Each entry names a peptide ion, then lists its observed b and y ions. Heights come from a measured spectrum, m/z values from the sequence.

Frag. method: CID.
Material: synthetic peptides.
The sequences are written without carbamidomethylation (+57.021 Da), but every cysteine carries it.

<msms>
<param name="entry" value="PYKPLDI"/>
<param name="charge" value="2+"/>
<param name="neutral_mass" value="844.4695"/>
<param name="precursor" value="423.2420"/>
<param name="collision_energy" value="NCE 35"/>
<mz>132.102 247.129 261.123 300.181 357.695 360.213 389.218 457.266 486.271 585.361 599.355 714.382 748.424</mz>
<intensity>6 22 20 4 100 2 11 22 1 69 23 25 49</intensity>
<assignment>"y1" "y2" "b2" "b5^2+" "b6^2+" "y3" "b3" "y4" "b4" "y5" "b5" "b6" "y6"</assignment>
</msms>

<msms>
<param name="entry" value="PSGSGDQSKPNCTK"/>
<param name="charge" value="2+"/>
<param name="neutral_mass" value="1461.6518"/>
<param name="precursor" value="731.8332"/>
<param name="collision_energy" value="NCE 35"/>
<mz>242.114 329.146 386.167 408.191 471.220 481.740 501.194 611.280 619.287 629.253 639.791 658.780 683.307 716.285 747.382 834.414 844.380 941.432 962.472 1077.499 1134.521 1215.506 1221.553 1278.574 1316.554 1365.606</mz>
<intensity>2 2 6 13 2 7 24 24 100 6 27 10 22 34 6 26 52 3 29 4 6 1 11 2 5 2</intensity>
<assignment>"b3" "b4" "b5" "y3" "b10^2+" "y8^2+" "b6" "y11^2+" "y5" "b7" "y12^2+" "b13^2+" "y13^2+" "b8" "y6" "y7" "b9" "b10" "y8" "y9" "y10" "b12" "y11" "y12" "b13" "y13"</assignment>
</msms>

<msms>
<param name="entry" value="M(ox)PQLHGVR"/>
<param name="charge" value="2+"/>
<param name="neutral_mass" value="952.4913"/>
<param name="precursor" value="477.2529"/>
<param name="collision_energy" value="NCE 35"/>
<mz>175.119 234.638 245.095 274.187 291.180 331.209 355.209 373.154 403.735 468.268 486.238 581.352 623.297 680.318 709.410 779.387 806.463</mz>
<intensity>4 2 4 2 1 15 10 6 8 100 4 15 8 1 10 5 4</intensity>
<assignment>"y1" "y4^2+" "b2" "y2" "y5^2+" "y3" "y6^2+" "b3" "y7^2+" "y4" "b4" "y5" "b5" "b6" "y6" "b7" "y7"</assignment>
</msms>

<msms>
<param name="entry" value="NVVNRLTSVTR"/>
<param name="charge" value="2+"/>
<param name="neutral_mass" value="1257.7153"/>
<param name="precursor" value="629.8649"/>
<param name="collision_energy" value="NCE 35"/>
<mz>214.119 276.167 313.187 375.235 399.235 416.754 427.230 442.751 462.267 473.775 492.285 523.309 542.809 563.315 572.844 583.331 676.399 696.415 797.463 832.500 884.495 946.543 983.563 1045.611 1084.611</mz>
<intensity>35 13 21 13 6 12 6 4 44 13 4 19 6 69 21 42 100 17 35 2 23 4 58 2 71</intensity>
<assignment>"b2" "y2" "b3" "y3" "b7^2+" "y7^2+" "b4" "b8^2+" "y4" "y8^2+" "b9^2+" "y9^2+" "b10^2+" "y5" "y10^2+" "b5" "y6" "b6" "b7" "y7" "b8" "y8" "b9" "y9" "b10"</assignment>
</msms>

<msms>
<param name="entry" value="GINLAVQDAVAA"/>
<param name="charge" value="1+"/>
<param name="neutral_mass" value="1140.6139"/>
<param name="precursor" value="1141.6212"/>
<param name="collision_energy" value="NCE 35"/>
<mz>568.345 574.283 673.352 696.404 811.431 882.468 981.536 1052.573</mz>
<intensity>2 1 1 3 5 24 100 73</intensity>
<assignment>"b6" "y6" "y7" "b7" "b8" "b9" "b10" "b11"</assignment>
</msms>